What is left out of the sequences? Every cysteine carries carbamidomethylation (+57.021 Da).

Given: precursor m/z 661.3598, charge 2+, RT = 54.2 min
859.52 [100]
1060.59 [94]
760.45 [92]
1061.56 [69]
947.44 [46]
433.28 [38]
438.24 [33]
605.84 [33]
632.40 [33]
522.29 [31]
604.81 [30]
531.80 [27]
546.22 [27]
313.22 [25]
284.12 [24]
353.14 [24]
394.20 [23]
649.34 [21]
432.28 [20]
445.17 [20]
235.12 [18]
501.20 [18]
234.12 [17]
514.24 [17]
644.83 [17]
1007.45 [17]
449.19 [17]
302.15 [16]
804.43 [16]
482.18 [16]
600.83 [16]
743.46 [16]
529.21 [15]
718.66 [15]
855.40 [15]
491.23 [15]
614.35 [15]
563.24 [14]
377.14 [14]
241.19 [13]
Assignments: 432.28 = y4, 632.40 = y6 +SI, 760.45 = y7 +Q, 859.52 = y8 +V, 1060.59 = y10 +NS, 522.29 = y10-NH3++, 234.12 = a2
Ranked matches: {"NFNSVQSITLAK": "90%"}
Chemical formula: C58H96N16O19
Monoisotopic mass: 1320.7038 Da
Explained intensity: 34%
Cleavages seen: 5 of 11
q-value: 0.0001
Protein: Quinol:cytochrome c oxidoreductase iron-sulfur protein (SAMN05444388_101280, A0A1M5G6W1)
Residues: 672-683
Taxon: Flavobacterium johnsoniae
Neutral mass: 1320.705 Da
Stretches of unproven order: N1-F2, N3-S4, S7-I8, T9-K12

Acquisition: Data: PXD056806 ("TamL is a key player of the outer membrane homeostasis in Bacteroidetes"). Derived from Flavobacterium johnsoniae. Conditions of this sample: medium: CYE medium. Digestion protease: trypsin. The mass spectrometer used for acquisition was timsTOF Pro.